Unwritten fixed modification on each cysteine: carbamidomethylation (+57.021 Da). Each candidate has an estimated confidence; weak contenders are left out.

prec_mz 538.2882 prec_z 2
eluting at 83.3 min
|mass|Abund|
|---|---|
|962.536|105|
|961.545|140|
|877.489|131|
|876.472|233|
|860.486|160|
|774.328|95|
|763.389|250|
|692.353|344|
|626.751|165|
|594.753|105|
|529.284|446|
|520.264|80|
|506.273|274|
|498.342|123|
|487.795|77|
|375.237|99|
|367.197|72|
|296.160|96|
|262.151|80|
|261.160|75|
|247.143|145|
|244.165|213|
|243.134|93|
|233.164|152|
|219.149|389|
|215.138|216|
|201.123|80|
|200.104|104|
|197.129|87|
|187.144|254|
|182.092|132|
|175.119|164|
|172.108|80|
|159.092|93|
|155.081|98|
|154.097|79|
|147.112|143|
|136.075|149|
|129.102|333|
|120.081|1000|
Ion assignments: 529.284 = p-H2O²⁺, 692.353 = y5, 506.273 = y4, 763.389 = y6, 876.472 = y7, 175.119 = y1, 182.092 = b2-H2O, 200.104 = b2, 375.237 = y3, 296.160 = b3-NH3, 159.092 = W immonium, 262.151 = y2, 172.108 = a2, 367.197 = b4-NH3
Assignment: QALAWMISR
Match confidence: near certain, 99%
Lower-ranked matches: nothing close
Theoretical neutral mass: 1074.5644 Da
Error: -2.4 ppm
Matched intensity: 34%
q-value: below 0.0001
Protein: Helicase-like transcription factor (Hltf, A0A8C2LVD8)
Order not fixed by the main ion series: Q1-A2

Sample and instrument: Sample origin: Cricetulus griseus. Sample conditions: strain: CHO-K1 (monoclonal antibody producing); material: cells; medium: SFM-II; treatment: 37 °C (no shift). Digestion was done with trypsin. Acquisition: HCD on Orbitrap Eclipse.